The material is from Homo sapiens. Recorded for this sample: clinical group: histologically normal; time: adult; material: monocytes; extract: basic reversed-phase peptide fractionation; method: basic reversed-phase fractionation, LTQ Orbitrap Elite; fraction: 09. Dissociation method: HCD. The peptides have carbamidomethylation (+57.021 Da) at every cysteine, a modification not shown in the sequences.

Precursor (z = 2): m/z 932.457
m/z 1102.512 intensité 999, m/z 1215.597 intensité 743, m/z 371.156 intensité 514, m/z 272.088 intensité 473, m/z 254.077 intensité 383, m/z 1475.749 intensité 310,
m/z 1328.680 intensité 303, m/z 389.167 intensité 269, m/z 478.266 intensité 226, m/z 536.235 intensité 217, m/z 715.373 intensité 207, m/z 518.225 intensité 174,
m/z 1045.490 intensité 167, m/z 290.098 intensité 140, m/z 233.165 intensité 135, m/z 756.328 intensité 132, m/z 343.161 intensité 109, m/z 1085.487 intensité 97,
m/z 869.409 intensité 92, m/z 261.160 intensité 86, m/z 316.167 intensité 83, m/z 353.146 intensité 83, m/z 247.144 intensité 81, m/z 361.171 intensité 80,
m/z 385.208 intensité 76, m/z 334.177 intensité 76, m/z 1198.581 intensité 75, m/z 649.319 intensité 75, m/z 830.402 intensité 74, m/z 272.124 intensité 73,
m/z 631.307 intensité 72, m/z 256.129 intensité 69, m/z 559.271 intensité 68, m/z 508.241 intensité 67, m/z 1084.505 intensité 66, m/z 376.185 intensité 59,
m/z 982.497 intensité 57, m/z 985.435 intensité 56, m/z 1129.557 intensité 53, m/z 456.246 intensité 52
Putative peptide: DSSVFILGNTDRPDASAV
Chance of being right: 99%
Modifications: none
Formula: C79H126N22O30
Calculated mass: 1862.9010 Da
Share of listed intensity explained: 79%
Organism: Homo sapiens
Neutral mass: 1862.899 Da
Order taken from the database: D1-S3, N9-T10, P13-V18
Peak identities: internal FI-CO (233.165) | internal VF (247.144) | internal FI (261.160) | b3-H2O (272.088) | b3 (290.098) | internal SVF-H2O (316.167) | internal SVF (334.177) | a4 (361.171) | b4-H2O (371.156) | b4 (389.167) | a5 (508.241) | b5-H2O (518.225) | b5 (536.235) | y6 (559.271) | b6-H2O (631.307) | b6 (649.319) | y7 (715.373) | y8 (830.402) | y10 (1045.490) | y11-H2O (1084.505) | y11-NH3 (1085.487) | y11 (1102.512) | y12-NH3 (1198.581) | y12 (1215.597) | y13 (1328.680) | y14 (1475.749)